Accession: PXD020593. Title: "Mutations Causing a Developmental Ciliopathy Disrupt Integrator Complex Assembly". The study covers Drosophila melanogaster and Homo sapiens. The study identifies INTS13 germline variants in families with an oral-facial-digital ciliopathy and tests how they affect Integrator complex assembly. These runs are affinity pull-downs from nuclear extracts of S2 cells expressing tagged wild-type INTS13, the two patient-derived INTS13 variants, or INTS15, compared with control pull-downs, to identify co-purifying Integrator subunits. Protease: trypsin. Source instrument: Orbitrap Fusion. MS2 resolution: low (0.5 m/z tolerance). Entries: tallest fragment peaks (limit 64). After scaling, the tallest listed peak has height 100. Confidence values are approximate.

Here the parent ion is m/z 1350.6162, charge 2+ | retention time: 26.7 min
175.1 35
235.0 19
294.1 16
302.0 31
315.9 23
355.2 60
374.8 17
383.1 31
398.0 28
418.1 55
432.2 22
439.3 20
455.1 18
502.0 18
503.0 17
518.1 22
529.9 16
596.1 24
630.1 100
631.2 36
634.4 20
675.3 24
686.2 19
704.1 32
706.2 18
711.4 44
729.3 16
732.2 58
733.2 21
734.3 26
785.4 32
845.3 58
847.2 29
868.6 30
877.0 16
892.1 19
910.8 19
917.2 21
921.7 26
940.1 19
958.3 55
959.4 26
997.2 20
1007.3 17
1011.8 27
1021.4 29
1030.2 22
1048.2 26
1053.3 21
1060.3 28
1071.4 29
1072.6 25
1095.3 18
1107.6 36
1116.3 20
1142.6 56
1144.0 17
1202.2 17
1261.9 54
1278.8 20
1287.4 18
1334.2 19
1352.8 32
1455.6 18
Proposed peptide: STMFQHIIISQEDYDYVPDENR
How sure: confident
Other possibilities: -
Modifications: none
Formula: C118H174N30O41S
Share of listed intensity explained: 31%
Bond coverage: 9 of 21
From protein: Integrator complex subunit 1 (IntS1, Q9W1C5)
Residues: 1028-1049
Protein's organism: Drosophila melanogaster
Order not shown by the fragments: S1-H6, S10-Y14, D15-Y16, P18-D19, E20-N21
Labelled peaks:
175.1,y1
302.0,b3-H2O
418.1,y3
630.1,y5
631.2,y5 isotope
729.3,y6
732.2,b6
733.2,b6 isotope
845.3,b7
958.3,b8
959.4,b8 isotope
1007.3,y8
1053.3,y17++ or b9-H2O
1071.4,b9